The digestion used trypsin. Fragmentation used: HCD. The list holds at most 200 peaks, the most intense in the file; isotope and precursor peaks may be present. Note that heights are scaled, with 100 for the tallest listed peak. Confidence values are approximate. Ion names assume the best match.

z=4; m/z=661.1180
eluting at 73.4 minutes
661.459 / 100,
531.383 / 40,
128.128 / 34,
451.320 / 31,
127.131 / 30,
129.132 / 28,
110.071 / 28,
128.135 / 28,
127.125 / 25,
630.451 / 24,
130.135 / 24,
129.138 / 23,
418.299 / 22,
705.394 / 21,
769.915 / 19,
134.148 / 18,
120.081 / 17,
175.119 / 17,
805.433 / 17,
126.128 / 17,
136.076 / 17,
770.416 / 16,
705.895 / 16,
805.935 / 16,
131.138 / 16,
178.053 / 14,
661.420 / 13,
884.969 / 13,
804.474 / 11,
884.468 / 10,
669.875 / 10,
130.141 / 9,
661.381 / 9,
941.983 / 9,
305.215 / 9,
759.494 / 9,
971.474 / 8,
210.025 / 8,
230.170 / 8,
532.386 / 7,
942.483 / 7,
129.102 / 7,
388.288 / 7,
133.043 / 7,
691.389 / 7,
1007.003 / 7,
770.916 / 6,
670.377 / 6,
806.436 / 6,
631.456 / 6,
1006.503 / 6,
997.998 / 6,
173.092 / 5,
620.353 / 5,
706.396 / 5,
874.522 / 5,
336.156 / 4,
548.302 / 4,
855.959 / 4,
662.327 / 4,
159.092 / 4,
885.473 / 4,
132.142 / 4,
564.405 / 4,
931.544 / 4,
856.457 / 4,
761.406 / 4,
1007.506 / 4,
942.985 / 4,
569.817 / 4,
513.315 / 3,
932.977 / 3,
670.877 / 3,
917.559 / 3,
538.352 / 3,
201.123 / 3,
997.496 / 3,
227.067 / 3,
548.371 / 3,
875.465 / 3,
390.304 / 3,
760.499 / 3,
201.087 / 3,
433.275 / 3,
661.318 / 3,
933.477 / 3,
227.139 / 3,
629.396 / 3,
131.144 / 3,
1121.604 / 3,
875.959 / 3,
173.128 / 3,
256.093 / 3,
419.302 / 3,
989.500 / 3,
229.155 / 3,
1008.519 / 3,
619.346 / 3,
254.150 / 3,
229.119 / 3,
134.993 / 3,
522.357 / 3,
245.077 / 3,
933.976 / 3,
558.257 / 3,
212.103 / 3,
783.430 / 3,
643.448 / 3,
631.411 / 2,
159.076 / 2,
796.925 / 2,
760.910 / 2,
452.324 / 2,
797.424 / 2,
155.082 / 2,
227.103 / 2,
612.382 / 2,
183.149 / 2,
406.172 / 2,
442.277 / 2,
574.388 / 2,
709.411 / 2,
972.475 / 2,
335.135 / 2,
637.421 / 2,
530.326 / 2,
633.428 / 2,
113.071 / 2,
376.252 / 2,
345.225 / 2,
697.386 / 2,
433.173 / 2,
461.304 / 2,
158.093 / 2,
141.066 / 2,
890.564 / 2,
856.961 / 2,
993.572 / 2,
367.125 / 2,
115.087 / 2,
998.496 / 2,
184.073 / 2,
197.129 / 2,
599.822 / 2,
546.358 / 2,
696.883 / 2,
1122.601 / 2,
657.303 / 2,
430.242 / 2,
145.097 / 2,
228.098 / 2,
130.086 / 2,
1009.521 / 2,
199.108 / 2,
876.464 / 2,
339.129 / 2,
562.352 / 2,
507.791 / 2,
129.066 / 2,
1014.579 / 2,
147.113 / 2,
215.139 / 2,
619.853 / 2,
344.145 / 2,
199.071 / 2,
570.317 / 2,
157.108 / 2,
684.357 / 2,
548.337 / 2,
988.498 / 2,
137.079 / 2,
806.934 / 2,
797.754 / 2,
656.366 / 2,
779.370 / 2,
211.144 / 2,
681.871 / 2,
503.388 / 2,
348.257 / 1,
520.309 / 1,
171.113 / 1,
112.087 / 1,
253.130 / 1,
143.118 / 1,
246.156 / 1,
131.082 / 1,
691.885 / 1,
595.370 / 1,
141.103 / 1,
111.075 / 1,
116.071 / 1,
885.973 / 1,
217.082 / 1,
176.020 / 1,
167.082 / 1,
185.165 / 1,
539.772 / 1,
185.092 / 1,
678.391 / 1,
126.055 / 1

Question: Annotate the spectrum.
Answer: y1 at 175.12, y2 at 246.16, y3 at 345.23, y5 at 595.37, y6 at 709.41, y9(2+) at 569.82, y10(2+) at 619.35, y11(2+) at 669.88, y12(2+) at 705.39, y13(2+) at 769.92, y14(2+) at 805.43, y15(2+) at 855.96, y16(2+) at 884.47, y17(2+) at 941.98, y18(2+) at 1006.50, b1 at 418.30, b2 at 531.38, b3 at 630.45, b4 at 759.49, b5 at 874.52, b6 at 931.54, y1-H2O at 157.11, y1-NH3 at 158.09, y9-NH3 at 1121.60, y12-NH3(2+) at 696.88, y13-H2O(2+) at 760.91, y13-NH3(2+) at 761.41, y14-NH3(2+) at 796.93, y16-H2O(2+) at 875.47, y17-H2O(2+) at 932.98, y18-H2O(2+) at 997.50, y18-NH3(2+) at 998.00, b7-H2O at 1014.58, a1 at 390.30, a2 at 503.39, int. GT-CO at 131.08, int. GT-H2O at 141.07, int. VA-CO at 143.12, int. TA-CO at 145.10, int. TA-H2O at 155.08, int. GT at 159.08, int. VA at 171.11, int. TA at 173.09, int. TV-CO at 173.13, int. AE at 201.09, int. TV at 201.12, int. ED-CO at 217.08, int. ED-H2O at 227.07, int. VE at 229.12, int. ED at 245.08, int. VED at 344.15, imm(H) at 110.07, imm(R-NH3) at 112.09, imm(C(cam)) at 133.04, tag ion at 305.22, reporter at 126.13, reporter at 127.13, reporter at 127.13, reporter at 128.13, reporter at 128.14, reporter at 129.13, reporter at 129.14, reporter at 130.14, reporter at 130.14, reporter at 131.14, reporter at 131.14, reporter at 132.14, reporter at 134.15, imm(H)+i at 111.08, b1+i at 419.30, b2+i at 532.39, y9(2+)+i at 570.32, b3+i at 631.46, y11(2+)+i at 670.38, y11(2+)+2i at 670.88, y12-NH3(2+)+i at 697.39, y12(2+)+i at 705.90, y12(2+)+2i at 706.40, b4+i at 760.50, y13(2+)+i at 770.42, y13(2+)+2i at 770.92, y14-NH3(2+)+i at 797.42, y14(2+)+i at 805.94, y14(2+)+2i at 806.44, y14(2+)+3i at 806.93, y15(2+)+i at 856.46, y15(2+)+2i at 856.96, y16(2+)+i at 884.97, y16(2+)+2i at 885.47, y16(2+)+3i at 885.97, y17-H2O(2+)+i at 933.48, y17-H2O(2+)+2i at 933.98, y17(2+)+i at 942.48, y17(2+)+2i at 942.99, y18-NH3(2+)+i at 998.50, y18(2+)+i at 1007.00, y18(2+)+2i at 1007.51, y9-NH3+i at 1122.60

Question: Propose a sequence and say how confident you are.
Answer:
#1 [TMTpro]-LLVEDGTAEATVIC[Carbamidomethyl]RNHLVAR	confident, 99%

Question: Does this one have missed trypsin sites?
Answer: Yes; the enzyme missed 1, after R15.